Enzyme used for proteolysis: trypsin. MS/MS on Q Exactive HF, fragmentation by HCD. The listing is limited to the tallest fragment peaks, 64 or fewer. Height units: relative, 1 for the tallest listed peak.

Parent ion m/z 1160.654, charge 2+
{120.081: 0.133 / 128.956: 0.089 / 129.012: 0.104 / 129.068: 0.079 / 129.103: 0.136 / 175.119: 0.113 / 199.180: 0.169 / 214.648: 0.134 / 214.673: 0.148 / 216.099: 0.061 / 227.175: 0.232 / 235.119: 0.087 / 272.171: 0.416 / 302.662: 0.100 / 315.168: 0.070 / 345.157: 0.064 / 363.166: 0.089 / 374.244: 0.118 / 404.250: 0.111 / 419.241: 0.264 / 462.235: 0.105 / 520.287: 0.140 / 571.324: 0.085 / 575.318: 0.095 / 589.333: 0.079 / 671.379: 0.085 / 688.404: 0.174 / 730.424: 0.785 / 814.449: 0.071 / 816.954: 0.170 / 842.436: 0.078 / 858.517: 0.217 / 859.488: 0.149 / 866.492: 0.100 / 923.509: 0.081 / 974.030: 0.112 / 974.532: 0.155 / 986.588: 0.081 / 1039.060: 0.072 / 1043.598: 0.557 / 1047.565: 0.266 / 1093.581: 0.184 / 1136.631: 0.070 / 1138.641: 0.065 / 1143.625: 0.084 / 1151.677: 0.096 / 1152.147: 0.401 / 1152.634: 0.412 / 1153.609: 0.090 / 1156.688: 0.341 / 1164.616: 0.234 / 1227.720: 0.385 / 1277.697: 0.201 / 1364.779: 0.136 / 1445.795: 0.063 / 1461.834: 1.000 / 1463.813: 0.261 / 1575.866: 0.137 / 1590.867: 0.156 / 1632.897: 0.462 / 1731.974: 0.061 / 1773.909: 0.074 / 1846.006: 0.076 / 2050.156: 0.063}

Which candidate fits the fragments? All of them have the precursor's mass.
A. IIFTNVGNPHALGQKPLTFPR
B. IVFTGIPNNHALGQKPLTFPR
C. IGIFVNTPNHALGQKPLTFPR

A

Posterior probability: 99%
Assignments: y13 1461.834 | y6 730.424 | y9 1043.598 | y15 1632.897 | y2 272.171 | precursor-17^2+ 1152.147 | y11 1227.720 | y10 1156.688 | y19^2+ 1047.565 | y3 419.241 | b11 1164.616 | b2 227.175 | y7 858.517 | b12 1277.697 | b10 1093.581 | b6 688.404 | y15^2+ 816.954 | a2 199.180 | b15 1590.867 | y18^2+ 13C 974.532 | y4 520.287 | y14 1575.866 | y12 1364.779 | imm F 120.081 | b3 374.244 | y1 175.119 | y18^2+ 974.030 | int. FTNV 462.235 | y16^2+ 866.492 | int. FTN 363.166 | int. PH 235.119 | b5-18 571.324 | b6-17 671.379 | y17^2+ 923.509 | y8 986.588 | b5 589.333 | b8-17 842.436 | y17 1846.006 | y19-17^2+ 1039.060 | int. TNV 315.168 | int. FTN-18 345.157 | y16 1731.974 | int. TN 216.099